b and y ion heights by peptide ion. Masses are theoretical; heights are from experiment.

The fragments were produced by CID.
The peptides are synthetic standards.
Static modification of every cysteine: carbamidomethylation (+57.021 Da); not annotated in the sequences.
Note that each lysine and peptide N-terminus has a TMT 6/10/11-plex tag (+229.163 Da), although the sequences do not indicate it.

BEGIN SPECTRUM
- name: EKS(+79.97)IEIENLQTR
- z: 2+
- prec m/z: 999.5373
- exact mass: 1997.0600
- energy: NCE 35
|| m/z || I || ion ||
|| 359.213 || 5 || b1 ||
|| 404.225 || 5 || y3 ||
|| 501.764 || 1 || y8^2 ||
|| 517.309 || 6 || y4 ||
|| 631.352 || 55 || y5 ||
|| 641.806 || 5 || y10^2 ||
|| 684.365 || 2 || b7^2 ||
|| 716.471 || 20 || b2 ||
|| 741.386 || 7 || b8^2 ||
|| 760.395 || 32 || y6 ||
|| 797.928 || 9 || b9^2 ||
|| 820.435 || 15 || y11^2 ||
|| 861.958 || 5 || b10^2 ||
|| 873.479 || 100 || y7 ||
|| 883.469 || 14 || b3 ||
|| 912.481 || 13 || b11^2 ||
|| 1115.605 || 47 || y9 ||
|| 1125.596 || 23 || b5 ||
|| 1238.680 || 15 || b6 ||
|| 1282.604 || 7 || y10 ||
|| 1367.722 || 22 || b7 ||
|| 1481.765 || 5 || b8 ||
|| 1594.849 || 4 || b9 ||
|| 1639.862 || 5 || y11 ||
|| 1722.908 || 3 || b10 ||
|| 1823.956 || 3 || b11 ||
END SPECTRUM

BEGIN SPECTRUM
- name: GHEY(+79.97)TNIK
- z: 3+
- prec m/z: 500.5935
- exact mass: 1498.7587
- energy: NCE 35
|| m/z || I || ion ||
|| 212.629 || 2 || b2^2 ||
|| 277.150 || 8 || b3^2 ||
|| 287.192 || 2 || b1 ||
|| 302.205 || 2 || y3^2 ||
|| 352.729 || 2 || y4^2 ||
|| 376.276 || 87 || y1 ||
|| 398.665 || 47 || b4^2 ||
|| 424.251 || 68 || b2 ||
|| 449.189 || 15 || b5^2 ||
|| 474.244 || 19 || y5^2 ||
|| 489.360 || 100 || y2 ||
|| 506.210 || 37 || b6^2 ||
|| 538.765 || 3 || y6^2 ||
|| 553.293 || 14 || b3 ||
|| 562.752 || 35 || b7^2 ||
|| 603.403 || 23 || y3 ||
|| 607.294 || 1 || y7^2 ||
|| 704.450 || 16 || y4 ||
|| 796.323 || 3 || b4 ||
|| 897.371 || 2 || b5 ||
|| 947.480 || 2 || y5 ||
|| 1011.413 || 1 || b6 ||
END SPECTRUM

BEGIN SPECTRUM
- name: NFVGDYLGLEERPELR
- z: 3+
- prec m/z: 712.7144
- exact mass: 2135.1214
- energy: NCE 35
|| m/z || I || ion ||
|| 288.203 || 24 || y2 ||
|| 335.703 || 7 || y5^2 ||
|| 344.213 || 3 || b1 ||
|| 400.225 || 9 || y6^2 ||
|| 491.282 || 5 || b2 ||
|| 514.298 || 8 || y4 ||
|| 549.799 || 2 || y9^2 ||
|| 590.350 || 4 || b3 ||
|| 647.371 || 2 || b4 ||
|| 670.399 || 2 || y5 ||
|| 687.872 || 51 || y11^2 ||
|| 745.386 || 2 || y12^2 ||
|| 762.398 || 30 || b5 ||
|| 773.897 || 5 || y13^2 ||
|| 811.922 || 6 || b12^2 ||
|| 823.431 || 4 || y14^2 ||
|| 860.449 || 5 || b13^2 ||
|| 896.965 || 3 || y15^2 ||
|| 925.462 || 100 || b6 ||
|| 981.512 || 14 || b15^2 ||
|| 1038.546 || 5 || b7 ||
|| 1095.567 || 4 || b8 ||
|| 1337.694 || 4 || b10 ||
|| 1466.736 || 3 || b11 ||
END SPECTRUM

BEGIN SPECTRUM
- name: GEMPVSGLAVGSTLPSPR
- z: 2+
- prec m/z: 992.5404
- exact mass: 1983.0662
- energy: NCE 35
|| m/z || I || ion ||
|| 287.192 || 3 || b1 ||
|| 416.234 || 58 || b2 ||
|| 456.257 || 14 || y4 ||
|| 457.259 || 3 || y9^2 ||
|| 547.275 || 51 || b3 ||
|| 569.341 || 6 || y5 ||
|| 644.328 || 12 || b4 ||
|| 670.388 || 4 || y6 ||
|| 670.880 || 1 || y14^2 ||
|| 743.396 || 21 || b5 ||
|| 757.420 || 7 || y7 ||
|| 784.927 || 1 || y16^2 ||
|| 814.442 || 33 || y8 ||
|| 830.428 || 14 || b6 ||
|| 887.449 || 21 || b7 ||
|| 913.510 || 19 || y9 ||
|| 984.547 || 10 || y10 ||
|| 1000.534 || 14 || b8 ||
|| 1071.571 || 26 || b9 ||
|| 1097.631 || 8 || y11 ||
|| 1154.653 || 27 || y12 ||
|| 1170.639 || 21 || b10 ||
|| 1227.661 || 6 || b11 ||
|| 1241.685 || 39 || y13 ||
|| 1314.693 || 5 || b12 ||
|| 1340.753 || 8 || y14 ||
|| 1415.740 || 6 || b13 ||
|| 1437.806 || 100 || y15 ||
|| 1528.824 || 10 || b14 ||
|| 1568.846 || 24 || y16 ||
|| 1697.889 || 4 || y17 ||
|| 1712.909 || 3 || b16 ||
|| 1809.962 || 3 || b17 ||
END SPECTRUM